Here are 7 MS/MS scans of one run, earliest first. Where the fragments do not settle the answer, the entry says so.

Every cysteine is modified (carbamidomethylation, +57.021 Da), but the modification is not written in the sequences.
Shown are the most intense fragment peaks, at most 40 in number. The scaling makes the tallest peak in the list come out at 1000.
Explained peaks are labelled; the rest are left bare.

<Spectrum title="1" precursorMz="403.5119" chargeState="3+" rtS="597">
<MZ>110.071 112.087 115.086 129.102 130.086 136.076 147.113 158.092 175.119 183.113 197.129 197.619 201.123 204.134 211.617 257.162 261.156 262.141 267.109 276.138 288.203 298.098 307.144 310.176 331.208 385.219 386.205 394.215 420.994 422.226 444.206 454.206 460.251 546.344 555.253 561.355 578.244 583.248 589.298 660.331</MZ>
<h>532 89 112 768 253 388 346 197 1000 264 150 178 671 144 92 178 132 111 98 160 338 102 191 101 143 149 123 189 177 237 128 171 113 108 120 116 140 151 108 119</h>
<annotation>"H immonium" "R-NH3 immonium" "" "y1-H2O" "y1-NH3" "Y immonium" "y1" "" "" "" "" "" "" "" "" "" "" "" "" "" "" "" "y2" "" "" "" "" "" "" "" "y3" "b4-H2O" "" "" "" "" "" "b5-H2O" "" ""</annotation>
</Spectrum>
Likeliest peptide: EARDEYHCK at M+1 [favoured]

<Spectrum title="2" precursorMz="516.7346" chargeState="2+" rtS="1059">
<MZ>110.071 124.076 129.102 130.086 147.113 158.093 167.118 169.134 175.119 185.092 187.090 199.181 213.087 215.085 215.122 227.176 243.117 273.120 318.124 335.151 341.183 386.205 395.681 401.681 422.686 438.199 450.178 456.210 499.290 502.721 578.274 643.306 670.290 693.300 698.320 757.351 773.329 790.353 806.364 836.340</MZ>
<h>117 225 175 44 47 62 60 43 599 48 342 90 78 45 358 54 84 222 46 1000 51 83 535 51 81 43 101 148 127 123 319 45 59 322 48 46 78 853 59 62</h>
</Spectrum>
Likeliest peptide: unassigned

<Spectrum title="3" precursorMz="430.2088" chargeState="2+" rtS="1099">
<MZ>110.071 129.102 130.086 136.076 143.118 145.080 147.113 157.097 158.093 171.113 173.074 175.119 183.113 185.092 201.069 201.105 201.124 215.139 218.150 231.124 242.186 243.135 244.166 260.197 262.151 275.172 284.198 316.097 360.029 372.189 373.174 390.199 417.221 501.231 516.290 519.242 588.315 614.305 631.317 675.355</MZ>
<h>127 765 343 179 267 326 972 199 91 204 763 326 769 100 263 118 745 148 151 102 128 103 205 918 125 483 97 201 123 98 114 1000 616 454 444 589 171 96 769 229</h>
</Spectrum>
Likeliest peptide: unidentified

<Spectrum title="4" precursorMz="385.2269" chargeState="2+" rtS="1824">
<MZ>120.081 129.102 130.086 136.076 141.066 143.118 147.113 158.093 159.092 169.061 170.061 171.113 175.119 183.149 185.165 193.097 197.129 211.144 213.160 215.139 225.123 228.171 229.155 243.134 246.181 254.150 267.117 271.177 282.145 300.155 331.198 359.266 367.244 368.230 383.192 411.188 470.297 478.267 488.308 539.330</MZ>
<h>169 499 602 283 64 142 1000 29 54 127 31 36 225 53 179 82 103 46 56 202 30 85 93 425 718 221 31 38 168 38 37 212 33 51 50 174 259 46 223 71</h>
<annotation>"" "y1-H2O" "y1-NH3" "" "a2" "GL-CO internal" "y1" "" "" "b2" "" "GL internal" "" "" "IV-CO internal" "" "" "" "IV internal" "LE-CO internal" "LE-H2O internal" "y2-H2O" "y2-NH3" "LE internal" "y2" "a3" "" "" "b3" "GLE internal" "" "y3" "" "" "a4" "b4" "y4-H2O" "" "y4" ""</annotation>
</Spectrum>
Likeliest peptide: (-18.01)-EGLEIVK [favoured]

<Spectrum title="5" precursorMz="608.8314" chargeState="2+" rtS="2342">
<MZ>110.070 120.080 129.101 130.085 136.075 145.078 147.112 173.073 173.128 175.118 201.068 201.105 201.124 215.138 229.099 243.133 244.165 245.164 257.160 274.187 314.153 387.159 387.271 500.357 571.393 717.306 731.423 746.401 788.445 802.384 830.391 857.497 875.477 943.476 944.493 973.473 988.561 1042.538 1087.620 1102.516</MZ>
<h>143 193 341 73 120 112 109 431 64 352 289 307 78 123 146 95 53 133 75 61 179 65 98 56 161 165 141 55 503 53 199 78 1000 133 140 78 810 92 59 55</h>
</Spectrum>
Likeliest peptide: no reliable match

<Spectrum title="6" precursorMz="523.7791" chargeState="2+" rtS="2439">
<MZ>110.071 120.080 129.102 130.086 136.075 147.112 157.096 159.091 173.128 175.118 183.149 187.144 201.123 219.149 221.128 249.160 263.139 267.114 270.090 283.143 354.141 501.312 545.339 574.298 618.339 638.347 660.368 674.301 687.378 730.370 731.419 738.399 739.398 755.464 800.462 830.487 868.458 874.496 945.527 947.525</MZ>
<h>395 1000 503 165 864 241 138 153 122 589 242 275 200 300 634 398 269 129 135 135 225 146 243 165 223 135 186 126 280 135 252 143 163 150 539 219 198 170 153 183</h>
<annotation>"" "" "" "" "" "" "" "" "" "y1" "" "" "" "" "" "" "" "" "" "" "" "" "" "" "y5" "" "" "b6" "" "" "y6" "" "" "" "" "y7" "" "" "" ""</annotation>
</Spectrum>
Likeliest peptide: M(+15.99)S(-18.01)VLNMVVR [uncertain]

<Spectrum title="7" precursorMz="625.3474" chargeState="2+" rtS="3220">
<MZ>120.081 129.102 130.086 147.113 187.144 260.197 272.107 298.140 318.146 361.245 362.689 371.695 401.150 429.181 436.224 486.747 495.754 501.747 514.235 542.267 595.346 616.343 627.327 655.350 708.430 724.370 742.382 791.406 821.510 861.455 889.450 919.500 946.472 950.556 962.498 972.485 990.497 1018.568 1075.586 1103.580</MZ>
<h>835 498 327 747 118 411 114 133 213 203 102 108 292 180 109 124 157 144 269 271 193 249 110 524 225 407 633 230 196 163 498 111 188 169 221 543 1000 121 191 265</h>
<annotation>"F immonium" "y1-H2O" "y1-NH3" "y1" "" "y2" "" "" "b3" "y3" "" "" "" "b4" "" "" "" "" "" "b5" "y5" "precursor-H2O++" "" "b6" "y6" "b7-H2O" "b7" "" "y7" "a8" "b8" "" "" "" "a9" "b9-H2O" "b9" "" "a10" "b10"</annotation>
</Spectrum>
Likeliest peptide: M(+15.99)GIE(-18.01)ILSFTIK [probable]

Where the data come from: The sample material stems from Homo sapiens. Digest: trypsin. Fragment spectra were generated by HCD and measured on Orbitrap Fusion Lumos.